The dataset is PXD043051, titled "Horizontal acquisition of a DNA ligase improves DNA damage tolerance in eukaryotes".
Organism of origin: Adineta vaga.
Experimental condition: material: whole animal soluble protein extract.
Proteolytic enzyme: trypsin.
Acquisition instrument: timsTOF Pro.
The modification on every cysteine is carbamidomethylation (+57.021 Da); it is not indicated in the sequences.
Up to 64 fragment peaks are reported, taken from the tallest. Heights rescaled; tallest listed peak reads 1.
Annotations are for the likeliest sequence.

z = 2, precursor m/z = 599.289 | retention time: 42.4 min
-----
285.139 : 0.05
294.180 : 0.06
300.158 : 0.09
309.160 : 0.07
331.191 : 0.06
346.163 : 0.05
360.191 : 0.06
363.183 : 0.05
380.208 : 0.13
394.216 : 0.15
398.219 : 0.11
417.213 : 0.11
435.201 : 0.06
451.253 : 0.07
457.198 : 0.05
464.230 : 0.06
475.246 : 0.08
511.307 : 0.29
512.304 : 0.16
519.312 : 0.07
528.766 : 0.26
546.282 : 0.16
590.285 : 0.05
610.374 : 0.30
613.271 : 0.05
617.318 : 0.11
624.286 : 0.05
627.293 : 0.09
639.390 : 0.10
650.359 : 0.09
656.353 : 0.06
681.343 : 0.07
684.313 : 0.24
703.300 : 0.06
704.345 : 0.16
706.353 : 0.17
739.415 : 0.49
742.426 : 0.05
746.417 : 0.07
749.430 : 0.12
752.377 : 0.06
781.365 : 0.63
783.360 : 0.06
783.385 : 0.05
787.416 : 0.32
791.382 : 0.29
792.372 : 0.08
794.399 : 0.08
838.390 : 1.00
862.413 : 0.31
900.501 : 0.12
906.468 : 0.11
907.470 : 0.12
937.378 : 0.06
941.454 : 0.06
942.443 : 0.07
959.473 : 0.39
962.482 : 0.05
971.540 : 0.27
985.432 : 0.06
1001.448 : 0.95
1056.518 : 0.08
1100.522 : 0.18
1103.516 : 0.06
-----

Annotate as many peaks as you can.
m/z 363.183: y3
m/z 464.230: y4
m/z 627.293: y5
m/z 684.313: y6
m/z 781.365: y7
m/z 838.390: y8
m/z 1001.448: y9
m/z 1100.522: y10
m/z 360.191: b3
m/z 417.213: b4
m/z 590.285: parent-H2O++

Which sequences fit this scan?
PVYGPGYTGMR
Chance of being right: 99%
Other possibilities: nothing close

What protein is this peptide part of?
Ubiquitin carboxyl-terminal hydrolase (EDS130_LOCUS8030, A0A813XI85, Adineta ricciae), residues 308 to 318; the same sequence is also encoded elsewhere (other genes: 8).